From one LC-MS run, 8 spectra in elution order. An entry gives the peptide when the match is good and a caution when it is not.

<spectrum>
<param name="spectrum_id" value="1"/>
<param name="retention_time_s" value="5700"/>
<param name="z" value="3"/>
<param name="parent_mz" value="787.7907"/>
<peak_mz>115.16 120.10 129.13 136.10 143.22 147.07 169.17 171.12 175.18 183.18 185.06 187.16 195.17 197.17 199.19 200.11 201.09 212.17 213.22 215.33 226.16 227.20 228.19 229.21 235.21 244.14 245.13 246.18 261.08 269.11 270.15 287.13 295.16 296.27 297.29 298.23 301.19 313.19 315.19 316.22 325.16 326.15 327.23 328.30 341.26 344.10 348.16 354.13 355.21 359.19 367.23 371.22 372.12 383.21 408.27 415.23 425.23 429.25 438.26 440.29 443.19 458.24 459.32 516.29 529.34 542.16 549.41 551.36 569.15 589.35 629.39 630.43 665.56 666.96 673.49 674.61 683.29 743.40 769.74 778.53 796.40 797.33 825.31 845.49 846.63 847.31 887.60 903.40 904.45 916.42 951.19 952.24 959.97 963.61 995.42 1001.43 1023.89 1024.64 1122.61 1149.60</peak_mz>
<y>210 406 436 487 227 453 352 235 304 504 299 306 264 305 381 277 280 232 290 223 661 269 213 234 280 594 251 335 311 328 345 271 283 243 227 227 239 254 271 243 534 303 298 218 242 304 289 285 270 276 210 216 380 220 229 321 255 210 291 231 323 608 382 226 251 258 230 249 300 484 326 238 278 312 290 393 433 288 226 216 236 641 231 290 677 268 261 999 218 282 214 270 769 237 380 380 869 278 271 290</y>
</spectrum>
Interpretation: AN[Deamidated]GAGALLVSRPLDIDLPQVIVK via the M+1 peak
Assignment confidence: 90%
Precursor neutral mass: 2360.350 Da (M+1 peak)
Annotation: y1 = 147.07, b3 = 244.14, y2 = 246.18, a4 = 287.13, b4 = 315.19, y3-H2O = 341.26, b5-H2O = 354.13, y3 = 359.19, b5 = 372.12, y4-H2O = 440.29, b6 = 443.19, y4 = 458.24, y6 = 683.29, y7-H2O = 778.53, y14++ = 797.33, y15++ = 846.63, y16++ = 903.40, b19++ = 952.24, y17++ = 959.97, y18++ = 995.42, b20++ = 1001.43, y19++ = 1023.89, y9 = 1024.64, y10-NH3 = 1122.61

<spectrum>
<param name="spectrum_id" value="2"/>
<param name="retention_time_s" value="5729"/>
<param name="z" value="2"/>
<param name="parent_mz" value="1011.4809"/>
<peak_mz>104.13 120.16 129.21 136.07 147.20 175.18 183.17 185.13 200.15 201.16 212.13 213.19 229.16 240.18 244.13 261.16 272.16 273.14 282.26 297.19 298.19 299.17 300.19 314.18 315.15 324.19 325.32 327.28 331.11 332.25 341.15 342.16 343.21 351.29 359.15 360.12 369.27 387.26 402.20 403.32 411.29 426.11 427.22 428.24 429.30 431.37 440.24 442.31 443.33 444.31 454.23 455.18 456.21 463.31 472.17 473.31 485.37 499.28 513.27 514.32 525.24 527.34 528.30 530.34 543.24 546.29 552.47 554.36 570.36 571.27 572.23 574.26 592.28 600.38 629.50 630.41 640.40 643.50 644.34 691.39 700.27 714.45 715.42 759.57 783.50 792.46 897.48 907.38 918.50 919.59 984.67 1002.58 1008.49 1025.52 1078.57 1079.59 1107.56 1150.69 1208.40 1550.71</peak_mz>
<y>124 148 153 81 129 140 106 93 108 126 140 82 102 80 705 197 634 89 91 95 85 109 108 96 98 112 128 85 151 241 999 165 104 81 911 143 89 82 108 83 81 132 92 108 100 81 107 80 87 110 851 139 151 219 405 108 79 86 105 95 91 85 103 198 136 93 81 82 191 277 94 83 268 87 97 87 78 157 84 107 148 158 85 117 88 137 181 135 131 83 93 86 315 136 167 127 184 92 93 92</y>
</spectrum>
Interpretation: [Delta:H(2)C(2)]-NMSIVENTVTDTVEMANK
Assignment confidence: 90%
Precursor neutral mass: 2020.947 Da
Annotation: imm M = 104.13, y1 = 147.20, a2 = 244.13, y2 = 261.16, b2 = 272.16, y3-H2O = 314.18, y3-NH3 = 315.15, a3 = 331.11, y3 = 332.25, b3-H2O = 341.15, b3 = 359.15, b3 13C = 360.12, a4 = 444.31, b4-H2O = 454.23, y4 = 463.31, b4 = 472.17, b4 13C = 473.31, a5 = 543.24, b5-NH3 or y10++ = 554.36, b5 = 571.27, b5 13C = 572.23, y5-H2O = 574.26, y5 = 592.28, y6 = 691.39, b6 = 700.27, y7 = 792.46, b8-H2O = 897.48, y8 = 907.38, prec-H2O++ = 1002.58, y9 = 1008.49, y10 = 1107.56, y14 = 1550.71

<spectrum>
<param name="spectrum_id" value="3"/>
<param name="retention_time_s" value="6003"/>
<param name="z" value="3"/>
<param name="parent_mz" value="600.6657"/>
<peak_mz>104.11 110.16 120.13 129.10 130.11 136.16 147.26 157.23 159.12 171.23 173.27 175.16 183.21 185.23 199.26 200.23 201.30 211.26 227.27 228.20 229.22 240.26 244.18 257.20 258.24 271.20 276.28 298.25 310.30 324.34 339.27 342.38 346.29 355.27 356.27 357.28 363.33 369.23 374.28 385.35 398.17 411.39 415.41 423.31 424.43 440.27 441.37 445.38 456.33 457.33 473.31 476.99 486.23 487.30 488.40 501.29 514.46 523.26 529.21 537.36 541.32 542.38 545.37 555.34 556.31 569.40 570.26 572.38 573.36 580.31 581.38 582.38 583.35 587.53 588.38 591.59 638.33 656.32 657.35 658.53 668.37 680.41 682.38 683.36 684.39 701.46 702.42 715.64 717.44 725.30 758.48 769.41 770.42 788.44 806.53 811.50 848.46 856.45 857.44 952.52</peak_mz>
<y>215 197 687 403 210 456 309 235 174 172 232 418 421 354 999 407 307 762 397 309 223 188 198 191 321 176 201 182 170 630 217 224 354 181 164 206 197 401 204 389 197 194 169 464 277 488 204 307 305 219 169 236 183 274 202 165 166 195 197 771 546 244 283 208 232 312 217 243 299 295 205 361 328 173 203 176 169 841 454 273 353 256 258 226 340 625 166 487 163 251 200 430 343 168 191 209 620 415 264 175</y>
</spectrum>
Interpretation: [Delta:H(2)C(2)]-IAIVNMGNLFQQVAQK
Assignment confidence: 90%
Precursor neutral mass: 1798.975 Da
Annotation: imm M = 104.11, imm F = 120.13, y1 = 147.26, a2 = 183.21, b2 = 211.26, y2-H2O = 257.20, b3 = 324.34, y3 = 346.29, b4 = 423.31, y4 = 445.38, b9++ = 476.99, b5 = 537.36, y5-H2O = 555.34, y5 = 573.36, b6 = 668.37, y6 = 701.46, y6 13C = 702.42, y7 = 848.46, b9 = 952.52

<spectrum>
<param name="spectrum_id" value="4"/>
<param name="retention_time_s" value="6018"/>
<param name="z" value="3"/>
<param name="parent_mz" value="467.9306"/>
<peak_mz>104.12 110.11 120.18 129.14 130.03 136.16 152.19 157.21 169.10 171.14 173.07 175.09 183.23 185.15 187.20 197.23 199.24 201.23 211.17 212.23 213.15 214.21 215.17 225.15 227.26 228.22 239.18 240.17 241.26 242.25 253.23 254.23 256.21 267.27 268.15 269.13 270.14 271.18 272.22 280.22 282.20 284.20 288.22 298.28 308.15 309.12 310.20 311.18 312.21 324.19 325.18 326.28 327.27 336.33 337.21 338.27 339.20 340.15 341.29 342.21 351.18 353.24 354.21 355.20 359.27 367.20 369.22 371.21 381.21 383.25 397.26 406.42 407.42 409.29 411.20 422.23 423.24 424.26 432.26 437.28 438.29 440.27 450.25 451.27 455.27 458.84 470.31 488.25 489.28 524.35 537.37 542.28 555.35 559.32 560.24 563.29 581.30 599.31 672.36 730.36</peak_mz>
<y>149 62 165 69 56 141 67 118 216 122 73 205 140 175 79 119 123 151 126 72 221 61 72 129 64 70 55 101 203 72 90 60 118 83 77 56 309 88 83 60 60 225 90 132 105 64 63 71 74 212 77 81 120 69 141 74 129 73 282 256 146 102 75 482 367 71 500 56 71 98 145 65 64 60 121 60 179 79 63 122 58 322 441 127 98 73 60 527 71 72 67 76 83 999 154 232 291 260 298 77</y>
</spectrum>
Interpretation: [Delta:H(2)C(2)]-TLTLSGMLAEAIR
Assignment confidence: 80%
Precursor neutral mass: 1400.770 Da
Annotation: imm M = 104.12, y1 = 175.09, a2 = 213.15, y2-H2O = 270.14, y2 = 288.22, b3-H2O = 324.19, y3 = 359.27, b4-H2O = 437.28, b4 = 455.27, y4 = 488.25, y4 13C = 489.28, y5 = 559.32, y5 13C = 560.24, y11++ or b6-H2O = 581.30, b6 = 599.31, y6 = 672.36, b7 = 730.36

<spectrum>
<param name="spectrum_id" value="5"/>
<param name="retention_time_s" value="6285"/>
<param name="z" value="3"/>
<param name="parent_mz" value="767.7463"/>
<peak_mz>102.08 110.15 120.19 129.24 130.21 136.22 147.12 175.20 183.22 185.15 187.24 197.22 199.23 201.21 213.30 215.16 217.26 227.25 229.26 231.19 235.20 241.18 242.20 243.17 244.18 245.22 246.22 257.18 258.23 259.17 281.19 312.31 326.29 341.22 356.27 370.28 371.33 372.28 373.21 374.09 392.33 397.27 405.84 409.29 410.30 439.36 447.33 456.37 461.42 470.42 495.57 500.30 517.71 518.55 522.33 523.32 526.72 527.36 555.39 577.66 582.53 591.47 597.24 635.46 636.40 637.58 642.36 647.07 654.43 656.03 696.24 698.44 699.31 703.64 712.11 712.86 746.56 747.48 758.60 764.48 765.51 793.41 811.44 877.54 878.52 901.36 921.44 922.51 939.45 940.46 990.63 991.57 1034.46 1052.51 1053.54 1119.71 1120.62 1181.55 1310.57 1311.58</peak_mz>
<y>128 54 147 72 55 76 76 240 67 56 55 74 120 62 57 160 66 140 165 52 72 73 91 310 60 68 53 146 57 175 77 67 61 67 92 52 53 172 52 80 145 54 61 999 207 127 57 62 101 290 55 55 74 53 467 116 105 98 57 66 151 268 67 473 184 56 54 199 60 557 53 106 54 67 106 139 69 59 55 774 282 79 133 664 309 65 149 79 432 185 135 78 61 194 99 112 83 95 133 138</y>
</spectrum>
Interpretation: [Carbamyl]-TTNTHTLQIEEILELLPHR
Assignment confidence: 30%
Precursor neutral mass: 2300.217 Da
Annotation: imm H = 110.15, y1 = 175.20, y2 = 312.31, y3-NH3 = 392.33, y3 = 409.29, y3 13C = 410.30, y7++ = 439.36, y4 = 522.33, y4 13C = 523.32, b9++ = 527.36, y5 = 635.46, y5 13C = 636.40, b11++ = 656.03, b12++ = 712.86, y6-H2O = 746.56, y6 = 764.48, y6 13C = 765.51, y7 = 877.54, y7 13C = 878.52, y15++ = 921.44, y8 = 990.63, y8 13C = 991.57, y9 = 1119.71, y9 13C = 1120.62, b11 = 1311.58

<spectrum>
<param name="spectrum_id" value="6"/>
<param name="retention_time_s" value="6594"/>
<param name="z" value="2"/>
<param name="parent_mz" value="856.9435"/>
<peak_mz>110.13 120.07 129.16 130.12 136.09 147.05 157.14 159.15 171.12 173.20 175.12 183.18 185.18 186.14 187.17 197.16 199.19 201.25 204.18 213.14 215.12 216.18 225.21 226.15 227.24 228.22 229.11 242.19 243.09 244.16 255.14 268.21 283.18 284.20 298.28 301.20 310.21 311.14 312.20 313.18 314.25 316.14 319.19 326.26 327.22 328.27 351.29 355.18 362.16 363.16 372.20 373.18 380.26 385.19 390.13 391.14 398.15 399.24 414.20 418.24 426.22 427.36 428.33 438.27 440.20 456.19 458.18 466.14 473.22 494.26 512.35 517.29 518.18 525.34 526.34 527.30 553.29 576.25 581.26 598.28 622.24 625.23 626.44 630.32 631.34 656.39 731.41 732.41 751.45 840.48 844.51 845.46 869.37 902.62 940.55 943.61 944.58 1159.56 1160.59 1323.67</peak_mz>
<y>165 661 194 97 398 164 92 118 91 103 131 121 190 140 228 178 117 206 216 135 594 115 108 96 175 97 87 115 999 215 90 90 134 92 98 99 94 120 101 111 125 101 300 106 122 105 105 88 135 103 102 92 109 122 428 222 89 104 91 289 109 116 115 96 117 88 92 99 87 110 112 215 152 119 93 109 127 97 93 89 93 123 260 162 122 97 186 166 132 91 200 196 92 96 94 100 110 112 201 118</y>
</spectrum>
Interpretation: [Carbamyl]-AEFYSEVLTLVVDGK
Assignment confidence: 55%
Other possibilities: [Carbamyl]-AEFYSEVLTIVVDGK, probability 25%
These differ only by I and L, which have the same mass.
Precursor neutral mass: 1711.872 Da
Annotation, assuming the first: imm F = 120.07, imm Y = 136.09, y1 = 147.05, y2 = 204.18, y3-H2O = 301.20, y3 = 319.19, b3 = 391.14, y4 = 418.24, y5 = 517.29, y6 = 630.32, y7 = 731.41, y8 = 844.51, b7 = 869.37, y9 = 943.61, y11 = 1159.56

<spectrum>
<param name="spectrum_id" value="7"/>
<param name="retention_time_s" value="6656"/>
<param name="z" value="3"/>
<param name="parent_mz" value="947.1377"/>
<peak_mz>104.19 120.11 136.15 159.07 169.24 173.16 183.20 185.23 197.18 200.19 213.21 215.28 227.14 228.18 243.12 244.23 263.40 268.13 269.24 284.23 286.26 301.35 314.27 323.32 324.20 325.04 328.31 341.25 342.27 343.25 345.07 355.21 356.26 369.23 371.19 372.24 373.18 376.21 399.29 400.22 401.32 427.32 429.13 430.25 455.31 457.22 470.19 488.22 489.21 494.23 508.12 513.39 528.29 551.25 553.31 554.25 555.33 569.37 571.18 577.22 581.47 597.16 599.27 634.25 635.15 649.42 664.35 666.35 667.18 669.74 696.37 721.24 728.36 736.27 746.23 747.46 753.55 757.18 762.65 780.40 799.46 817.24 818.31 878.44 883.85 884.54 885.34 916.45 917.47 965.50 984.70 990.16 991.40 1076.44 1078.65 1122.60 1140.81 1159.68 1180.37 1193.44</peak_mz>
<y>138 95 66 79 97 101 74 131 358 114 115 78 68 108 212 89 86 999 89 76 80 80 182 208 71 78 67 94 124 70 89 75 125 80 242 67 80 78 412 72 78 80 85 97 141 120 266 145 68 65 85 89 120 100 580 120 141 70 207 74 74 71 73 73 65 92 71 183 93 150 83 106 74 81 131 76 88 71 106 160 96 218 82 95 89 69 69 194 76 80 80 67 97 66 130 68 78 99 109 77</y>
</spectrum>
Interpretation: [Delta:H(2)C(2)]-LGAMATINQVIDQETAQLVAEEM[Oxidation]GHK
Assignment confidence: 40%
Precursor neutral mass: 2838.391 Da
Annotation: imm M = 104.19, b2 = 197.18, b3 = 268.13, y2 = 284.23, y3 = 341.25, a4 = 371.19, b4 = 399.29, b4 13C = 400.22, b5 or y4-H2O = 470.19, y4 = 488.22, b6-H2O = 553.31, b6-H2O 13C = 554.25, b6 = 571.18, y5-H2O = 599.27, b7-H2O = 666.35, b7-H2O 13C = 667.18, y6-H2O = 728.36, y6 = 746.23, b8-H2O = 780.40, y7 = 817.24, y7 13C = 818.31, y8 = 916.45, y8 13C = 917.47, y19++ = 1078.65

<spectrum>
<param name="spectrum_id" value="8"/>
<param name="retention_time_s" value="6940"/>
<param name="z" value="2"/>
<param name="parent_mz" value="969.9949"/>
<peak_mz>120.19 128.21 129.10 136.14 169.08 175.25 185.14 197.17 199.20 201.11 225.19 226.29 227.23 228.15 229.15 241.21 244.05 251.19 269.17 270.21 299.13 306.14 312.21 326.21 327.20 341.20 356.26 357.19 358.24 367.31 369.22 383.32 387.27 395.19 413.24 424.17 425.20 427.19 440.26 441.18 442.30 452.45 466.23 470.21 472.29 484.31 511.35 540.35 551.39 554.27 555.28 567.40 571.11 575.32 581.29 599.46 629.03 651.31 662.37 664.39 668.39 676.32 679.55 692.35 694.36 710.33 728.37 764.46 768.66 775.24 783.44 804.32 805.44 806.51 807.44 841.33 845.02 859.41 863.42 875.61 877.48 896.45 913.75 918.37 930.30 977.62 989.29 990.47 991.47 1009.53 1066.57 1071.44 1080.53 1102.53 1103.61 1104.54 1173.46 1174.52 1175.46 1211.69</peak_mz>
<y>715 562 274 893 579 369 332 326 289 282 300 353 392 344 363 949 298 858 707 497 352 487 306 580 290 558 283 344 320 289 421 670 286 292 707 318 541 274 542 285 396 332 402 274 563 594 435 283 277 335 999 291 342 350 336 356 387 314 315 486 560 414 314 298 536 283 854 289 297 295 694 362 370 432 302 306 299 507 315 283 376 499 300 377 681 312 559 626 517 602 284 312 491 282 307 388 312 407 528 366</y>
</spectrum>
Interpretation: [Acetyl]-LLNSEEMALLDIAASHVA
Assignment confidence: 80%
Precursor neutral mass: 1937.975 Da
Annotation: a1 = 128.21, a2 = 241.21, b2-H2O = 251.19, b2 = 269.17, y3 = 326.21, b3 = 383.32, y4-H2O = 395.19, y4 = 413.24, b4 = 470.21, y5 = 484.31, y6 = 555.28, b5-H2O = 581.29, b5 = 599.46, y7 = 668.39, b6-H2O = 710.33, b6 = 728.37, y8 = 783.44, b7 = 859.41, y9 = 896.45, y10 = 1009.53, y11 = 1080.53, y12 = 1211.69

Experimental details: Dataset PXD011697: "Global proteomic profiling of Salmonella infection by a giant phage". Organism: Salmonella phage SPN3US. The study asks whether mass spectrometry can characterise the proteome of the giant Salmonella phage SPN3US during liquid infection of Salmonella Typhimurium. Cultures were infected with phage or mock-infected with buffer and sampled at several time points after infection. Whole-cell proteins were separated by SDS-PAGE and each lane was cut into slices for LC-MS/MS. Recorded for this sample: material: cells; medium: M9CA medium with glucose. The proteins were cleaved with trypsin. Measurements were performed with Orbitrap Fusion Lumos as the instrument. Fragment masses are of low resolution, good to about 0.5 m/z.